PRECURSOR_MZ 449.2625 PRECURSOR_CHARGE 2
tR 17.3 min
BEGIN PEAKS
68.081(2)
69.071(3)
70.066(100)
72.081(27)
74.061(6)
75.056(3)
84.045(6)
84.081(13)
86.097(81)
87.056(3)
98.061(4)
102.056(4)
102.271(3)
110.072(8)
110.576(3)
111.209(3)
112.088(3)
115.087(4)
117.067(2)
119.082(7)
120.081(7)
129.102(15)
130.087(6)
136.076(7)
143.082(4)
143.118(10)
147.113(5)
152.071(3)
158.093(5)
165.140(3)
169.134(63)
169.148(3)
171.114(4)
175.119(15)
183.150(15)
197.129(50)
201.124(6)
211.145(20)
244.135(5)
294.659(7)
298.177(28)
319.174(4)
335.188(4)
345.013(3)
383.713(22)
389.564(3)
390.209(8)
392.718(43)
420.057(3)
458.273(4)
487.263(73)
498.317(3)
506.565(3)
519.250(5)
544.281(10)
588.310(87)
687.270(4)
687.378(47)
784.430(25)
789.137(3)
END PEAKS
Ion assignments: 70.066 = imm P, 72.081 = imm V, 74.061 = imm T, 86.097 = imm L/I, 112.088 = imm R-17, 158.093 = y1-17, 169.134 = PV-28 internal, 175.119 = y1, 183.150 = a2, 197.129 = PV internal, 201.124 = VT internal, 211.145 = b2, 244.135 = y5(2+), 294.659 = y6(2+), 298.177 = PVT internal, 335.188 = y7-18(2+), 383.713 = y8-18(2+), 390.209 = y4, 392.718 = y8(2+), 487.263 = y5, 588.310 = y6, 687.378 = y7, 784.430 = y8
Putative peptide: IPVTPSGAR
Est. probability: 0.99
Competing matches: none
Modifications: none
Elemental formula: C39H68N12O12
Theoretical neutral mass: 896.5080 Da
Explained intensity: 80%
Cleavages seen: 6 of 8
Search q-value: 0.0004
Order taken from the database: S6-A8

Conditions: Species in the dataset: Anaerostipes caccae and Pseudoramibacter alactolyticus. Experimental condition: material: cells; time: mid-exponential phase. The protease used was trypsin. Peptides were fragmented with HCD and the spectra were recorded on Q Exactive.